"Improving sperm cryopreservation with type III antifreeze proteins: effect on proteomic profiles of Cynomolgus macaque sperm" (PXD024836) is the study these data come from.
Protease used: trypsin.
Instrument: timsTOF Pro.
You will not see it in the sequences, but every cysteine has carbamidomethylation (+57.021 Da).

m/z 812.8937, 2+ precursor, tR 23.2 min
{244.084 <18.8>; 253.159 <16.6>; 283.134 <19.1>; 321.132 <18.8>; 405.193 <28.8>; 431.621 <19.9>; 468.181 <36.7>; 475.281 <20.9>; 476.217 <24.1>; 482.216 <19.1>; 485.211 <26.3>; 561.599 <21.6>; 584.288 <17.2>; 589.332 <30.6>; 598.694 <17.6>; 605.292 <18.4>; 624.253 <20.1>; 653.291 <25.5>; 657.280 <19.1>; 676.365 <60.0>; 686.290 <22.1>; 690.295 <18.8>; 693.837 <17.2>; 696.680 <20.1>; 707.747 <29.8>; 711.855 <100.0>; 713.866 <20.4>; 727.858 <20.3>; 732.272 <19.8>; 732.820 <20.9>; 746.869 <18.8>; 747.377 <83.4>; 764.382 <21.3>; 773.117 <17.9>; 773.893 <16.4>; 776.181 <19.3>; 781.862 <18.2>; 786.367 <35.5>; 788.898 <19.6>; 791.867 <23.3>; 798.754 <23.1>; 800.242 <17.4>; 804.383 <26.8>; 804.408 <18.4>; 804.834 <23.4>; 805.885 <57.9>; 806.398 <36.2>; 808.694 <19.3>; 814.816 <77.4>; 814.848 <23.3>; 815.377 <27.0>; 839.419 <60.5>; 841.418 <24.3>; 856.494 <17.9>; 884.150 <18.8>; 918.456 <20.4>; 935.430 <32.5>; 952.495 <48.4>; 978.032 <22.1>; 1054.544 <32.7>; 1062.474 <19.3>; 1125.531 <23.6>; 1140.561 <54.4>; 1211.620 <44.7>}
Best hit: MAT[Dehydrated]QASTLYSNNITK (90%)
PTMs: dehydration on T3 | Calculated mass: 1623.7927 Da | Precursor error: -12.2 ppm | Share of listed intensity explained: 35% | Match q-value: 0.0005 | Measured neutral mass: 1623.773 Da
Peak annotations: 468.181 (b5-NH3); 475.281 (y4); 485.211 (b5); 589.332 (y5); 676.365 (y6); 711.855 (y13^2); 747.377 (y14^2); 786.367 (b8); 804.383 (prec-NH3^2); 839.419 (y7); 952.495 (y8); 1140.561 (y10); 1211.620 (y11)